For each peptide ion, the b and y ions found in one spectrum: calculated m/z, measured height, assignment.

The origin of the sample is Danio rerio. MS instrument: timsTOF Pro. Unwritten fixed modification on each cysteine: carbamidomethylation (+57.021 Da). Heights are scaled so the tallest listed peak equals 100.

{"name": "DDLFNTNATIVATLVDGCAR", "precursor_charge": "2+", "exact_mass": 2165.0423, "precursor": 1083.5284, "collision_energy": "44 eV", "mz": [246.16,344.15,463.21,491.21,578.24,605.26,677.30,706.30,790.39,820.35,891.38,891.44,962.47,992.43,1061.54,1105.52,1174.62,1204.58,1275.62], "i": [50,30,28,12,60,26,39,13,62,48,100,61,59,49,40,26,12,27,11], "label": ["y2","b3","y4","b4","y5","b5","y6","b6","y7","b7","b8","y8","y9","b9","y10","b10","y11","b11","b12"]}

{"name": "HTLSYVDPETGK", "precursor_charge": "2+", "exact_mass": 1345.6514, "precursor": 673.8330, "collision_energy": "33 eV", "mz": [239.11,305.18,352.20,434.22,439.23,531.28,602.29,646.30,701.36,745.37,816.39,908.44,995.47,1042.48,1108.55,1209.60], "i": [23,34,29,46,72,100,29,30,47,6,57,13,12,16,30,8], "label": ["b2","y3","b3","y4","b4","y5","b5","y6","b6","y7","b7","y8","y9","b9","y10","y11"]}

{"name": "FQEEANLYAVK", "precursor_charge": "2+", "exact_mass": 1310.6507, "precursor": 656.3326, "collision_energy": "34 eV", "mz": [276.13,317.22,405.18,480.28,534.22,593.37,707.41,719.30,778.45,832.38,907.49,1036.53,1164.59], "i": [59,73,90,94,96,100,39,37,37,43,90,18,49], "label": ["b2","y3","b3","y4","b4","y5","y6","b6","y7","b7","y8","y9","y10"]}

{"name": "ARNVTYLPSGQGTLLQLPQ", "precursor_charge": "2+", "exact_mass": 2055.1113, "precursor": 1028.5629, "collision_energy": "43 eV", "mz": [244.13,342.19,357.21,441.26,485.27,542.30,598.36,705.37,711.44,818.45,869.51,915.50,997.57,1002.54,1054.59,1059.56,1187.62,1238.67,1458.77,1571.85], "i": [100,45,91,87,15,37,15,13,12,31,27,65,37,47,12,31,14,29,33,12], "label": ["y2","b3","y3","b4","y4","b5","y5","b6","y6","b7","y8","b8","y9","b9","y10","b10","b11","y12","b14","b15"]}

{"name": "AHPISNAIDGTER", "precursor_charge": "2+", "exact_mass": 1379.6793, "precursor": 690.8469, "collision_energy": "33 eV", "mz": [209.10,419.24,462.23,506.27,577.26,690.34,691.35,761.38,875.42,962.45,1075.54,1172.59], "i": [45,31,52,18,20,9,100,10,10,69,8,27], "label": ["b2","b4","y4","b5","y5","y6","b7","y7","y8","y9","y10","y11"]}

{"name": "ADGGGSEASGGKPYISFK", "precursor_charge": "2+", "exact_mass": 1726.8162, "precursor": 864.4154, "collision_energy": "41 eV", "mz": [294.18,358.14,381.21,445.17,494.30,574.21,645.25,657.36,732.28,754.41,789.30,882.51,939.53,974.42,996.55,1083.58,1154.62,1234.53,1370.70,1427.72], "i": [40,20,66,31,41,34,33,18,23,100,33,9,69,8,8,35,23,8,16,17], "label": ["y2","b5","y3","b6","y4","b7","b8","y5","b9","y6","b10","y7","y8","b12","y9","y10","y11","b14","y13","y14"]}

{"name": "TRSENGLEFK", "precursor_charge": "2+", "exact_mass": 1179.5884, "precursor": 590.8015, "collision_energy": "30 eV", "mz": [258.16,294.18,423.22,474.23,536.31,588.27,593.33,645.30,707.37,758.38,887.42,923.45,1034.49], "i": [11,47,40,28,18,37,31,100,23,40,72,25,20], "label": ["b2","y2","y3","b4","y4","b5","y5","b6","y6","b7","b8","y8","b9"]}

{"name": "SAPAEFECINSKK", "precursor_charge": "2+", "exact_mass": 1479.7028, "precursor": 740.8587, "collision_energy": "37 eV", "mz": [256.13,275.21,327.17,362.24,456.21,476.28,589.37,603.28,732.32,749.40,878.44,1025.51,1154.55,1225.59], "i": [50,40,70,93,100,77,42,38,60,77,15,30,38,78], "label": ["b3","y2","b4","y3","b5","y4","y5","b6","b7","y6","y7","y8","y9","y10"]}

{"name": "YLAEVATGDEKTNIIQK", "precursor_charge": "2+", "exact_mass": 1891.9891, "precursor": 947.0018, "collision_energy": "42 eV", "mz": [275.17,277.15,348.19,388.26,477.23,501.34,576.30,615.38,647.34,716.43,748.39,805.41,844.53,920.44,973.57,1088.59,1145.62,1177.57,1246.66,1317.70,1392.66,1416.77,1618.83], "i": [100,53,62,40,93,57,89,68,72,92,25,83,78,12,33,14,69,12,12,72,17,57,29], "label": ["y2","b2","b3","y3","b4","y4","b5","y5","b6","y6","b7","b8","y7","b9","y8","y9","y10","b11","y11","y12","b13","y13","b15"]}

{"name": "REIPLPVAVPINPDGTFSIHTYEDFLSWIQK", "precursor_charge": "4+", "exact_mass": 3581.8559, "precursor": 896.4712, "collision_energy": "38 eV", "mz": [248.65,275.17,353.72,388.26,399.24,403.25,438.77,461.26,488.30,536.83,574.33,609.37,661.37,715.35,783.88,805.49,876.53,921.52,975.60,1036.51,1036.55,1094.02,1142.55,1165.59,1199.57,1304.64], "i": [71,70,80,56,45,36,98,40,100,62,27,11,34,41,79,54,15,86,11,74,44,52,61,31,31,59], "label": ["b4²⁺","y2","b6²⁺","y3","b3","b7²⁺","b8²⁺","y7²⁺","b9²⁺","b10²⁺","y4","b5","y5","y11²⁺","y12²⁺","b7","b8","y7","b9","y17²⁺","y8","y18²⁺","y19²⁺","y9","y20²⁺","y22²⁺"]}

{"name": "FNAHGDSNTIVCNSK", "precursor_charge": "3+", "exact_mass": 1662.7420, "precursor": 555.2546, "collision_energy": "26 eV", "mz": [262.12,304.15,333.16,348.19,360.69,365.15,422.17,470.21,472.70,508.22,527.24,529.24,607.29,642.26,701.82,720.37,729.30,758.84,759.33,821.42,843.34,944.39,1057.47], "i": [6,15,5,4,7,6,5,11,12,37,2,5,100,6,8,18,5,7,4,6,15,4,3], "label": ["b2","y5²⁺","b3","y3","y6²⁺","b7²⁺","b8²⁺","b4","b9²⁺","y4","b5","b10²⁺","y5","b6","y13²⁺","y6","b7","y14²⁺","b14²⁺","y7","b8","b9","b10"]}